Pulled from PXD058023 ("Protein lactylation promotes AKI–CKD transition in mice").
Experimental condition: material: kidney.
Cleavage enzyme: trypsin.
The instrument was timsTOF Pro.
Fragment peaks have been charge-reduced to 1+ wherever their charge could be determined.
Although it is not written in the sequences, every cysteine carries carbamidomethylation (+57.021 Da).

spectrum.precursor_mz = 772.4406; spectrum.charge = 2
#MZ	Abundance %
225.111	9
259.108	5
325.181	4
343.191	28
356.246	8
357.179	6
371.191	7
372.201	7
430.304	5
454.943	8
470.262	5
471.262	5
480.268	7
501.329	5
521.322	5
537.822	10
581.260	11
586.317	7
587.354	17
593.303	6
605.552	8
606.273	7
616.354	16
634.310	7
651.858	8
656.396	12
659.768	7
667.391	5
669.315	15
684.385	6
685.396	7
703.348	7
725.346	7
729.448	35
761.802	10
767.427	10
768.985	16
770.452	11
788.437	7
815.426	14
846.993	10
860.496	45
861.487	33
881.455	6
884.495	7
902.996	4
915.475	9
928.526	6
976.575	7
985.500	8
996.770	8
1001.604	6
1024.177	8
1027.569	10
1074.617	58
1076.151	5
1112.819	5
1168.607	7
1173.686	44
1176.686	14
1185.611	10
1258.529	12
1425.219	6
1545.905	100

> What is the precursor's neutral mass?
From (m/z − 1.00728) × 2 we get 1542.867 Da.

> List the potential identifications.
ADAIVK[hydroxyisobutyryl]MLDAAVIK
Probability correct: 90%

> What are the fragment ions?
b4 371.191
y4 430.304
b5 470.262
y9^2 537.822
y10^2 587.354
b11^2 593.303
y6 616.354
a6 656.396
b6 684.385
y7 729.448
b7 815.426
y8 860.496
b8 928.526
y9 1074.617
b11-NH3 1168.607
y10 1173.686
b11 1185.611

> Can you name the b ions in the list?
b4, b5, b6, b7, b8 and b11.

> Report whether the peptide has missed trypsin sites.
There are none.

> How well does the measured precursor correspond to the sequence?
Error in ppm: -1.6 (calculated m/z 772.4418).

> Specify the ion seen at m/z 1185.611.
That peak, m/z 1185.611, is b11: the first 11 residues (ADAIVKMLDAA), charge 1+.